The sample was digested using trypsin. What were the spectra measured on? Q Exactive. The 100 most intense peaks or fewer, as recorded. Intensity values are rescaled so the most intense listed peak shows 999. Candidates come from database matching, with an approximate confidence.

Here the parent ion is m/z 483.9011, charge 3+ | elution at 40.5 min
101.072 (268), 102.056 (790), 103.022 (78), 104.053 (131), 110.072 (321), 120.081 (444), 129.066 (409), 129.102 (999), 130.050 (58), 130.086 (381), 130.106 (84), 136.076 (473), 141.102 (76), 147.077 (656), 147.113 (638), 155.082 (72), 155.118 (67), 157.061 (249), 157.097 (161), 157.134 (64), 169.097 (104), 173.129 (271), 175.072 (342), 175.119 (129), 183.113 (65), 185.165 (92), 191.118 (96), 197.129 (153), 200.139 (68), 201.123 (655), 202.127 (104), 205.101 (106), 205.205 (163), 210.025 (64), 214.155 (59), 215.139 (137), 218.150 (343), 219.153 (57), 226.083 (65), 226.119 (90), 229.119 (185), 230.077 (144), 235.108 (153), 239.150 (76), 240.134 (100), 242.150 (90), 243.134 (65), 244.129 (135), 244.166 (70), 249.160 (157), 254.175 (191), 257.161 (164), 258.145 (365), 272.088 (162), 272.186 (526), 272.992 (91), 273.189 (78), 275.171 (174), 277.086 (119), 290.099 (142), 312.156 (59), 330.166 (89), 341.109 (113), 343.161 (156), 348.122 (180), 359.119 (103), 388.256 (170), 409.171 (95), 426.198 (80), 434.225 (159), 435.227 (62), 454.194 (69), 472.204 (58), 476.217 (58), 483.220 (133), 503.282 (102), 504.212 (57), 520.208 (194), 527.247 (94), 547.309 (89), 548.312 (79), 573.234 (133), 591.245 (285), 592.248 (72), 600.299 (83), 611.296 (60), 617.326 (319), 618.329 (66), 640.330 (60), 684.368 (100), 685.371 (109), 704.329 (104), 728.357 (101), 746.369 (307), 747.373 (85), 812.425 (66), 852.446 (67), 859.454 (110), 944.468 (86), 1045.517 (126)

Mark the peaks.
y1+ +K 147.113
y2+ +Q 275.171
y3+ +L 388.256
y4+ +D 503.282
y5+ +N 617.326
y6+ +E 746.369
y7+ +L 859.454
b2+ +DK 244.129
b4+ +M(+15.99)E 520.208
b5+ +A 591.245
b6+ +L 704.329
y1-H2O+ 129.102
y1-NH3+ 130.086
y2-H2O+ 257.161
y2-NH3+ 258.145
y5-NH3+ 600.299
y6-H2O+ 728.357
b2-H2O+ 226.119
b5-CH4SO+ 527.247
b5-H2O+ 573.234
b6-CH4SO+ 640.330
int END-H2O 341.109
int NDL 343.161
int M(+15.99)EA 348.122
int END 359.119
int LEND 472.204
int KM(+15.99)EA 476.217
imm Q 101.072
imm E 102.056
imm M 104.053
y1-H2O+ isotope 130.106
b5+ isotope 592.248
y5+ isotope 618.329
y6+ isotope 747.373

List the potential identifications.
DKM(+15.99)EALENDLQK
Reliability: 0.99

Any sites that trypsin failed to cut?
Number missed: 1, directly after K2.

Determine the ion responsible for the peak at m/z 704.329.
m/z 704.329: b6+, the first 6 residues (DKMEAL), charge 1+.